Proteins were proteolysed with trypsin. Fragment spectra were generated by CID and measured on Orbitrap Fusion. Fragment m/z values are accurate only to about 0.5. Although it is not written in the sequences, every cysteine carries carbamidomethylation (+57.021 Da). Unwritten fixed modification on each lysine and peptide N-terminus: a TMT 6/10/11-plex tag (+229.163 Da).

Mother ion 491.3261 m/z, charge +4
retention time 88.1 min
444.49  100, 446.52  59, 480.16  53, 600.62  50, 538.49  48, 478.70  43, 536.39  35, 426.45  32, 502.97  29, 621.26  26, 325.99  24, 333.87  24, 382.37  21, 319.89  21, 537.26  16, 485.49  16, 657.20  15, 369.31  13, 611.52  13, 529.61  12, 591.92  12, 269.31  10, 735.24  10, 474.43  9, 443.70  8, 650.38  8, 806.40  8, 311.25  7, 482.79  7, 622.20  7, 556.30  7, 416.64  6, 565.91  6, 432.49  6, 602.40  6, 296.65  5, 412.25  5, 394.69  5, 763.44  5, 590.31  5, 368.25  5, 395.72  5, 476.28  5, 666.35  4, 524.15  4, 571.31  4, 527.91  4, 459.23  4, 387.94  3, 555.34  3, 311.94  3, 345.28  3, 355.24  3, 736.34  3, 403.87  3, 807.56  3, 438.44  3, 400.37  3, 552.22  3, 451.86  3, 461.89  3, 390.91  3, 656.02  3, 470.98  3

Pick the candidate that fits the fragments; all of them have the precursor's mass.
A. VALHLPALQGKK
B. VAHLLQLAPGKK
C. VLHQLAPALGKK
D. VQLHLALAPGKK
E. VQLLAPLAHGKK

B, namely VAHLLQLAPGKK. Matched b and y ion counts: 12 for A, 21 for B, 7 for C, 10 for D and 6 for E.

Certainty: confident, 99%
Peak annotations:
ion	m/z
y4++	444.49
y5++	480.16
y6++	536.39
y7++	600.62
y8++	657.20
b2	400.37
b3++	269.31
b4	650.38
b4++	325.99
b5	763.44
b6++	446.52
b7++	502.97
b8++	538.49
b5++ or b2-H2O	382.37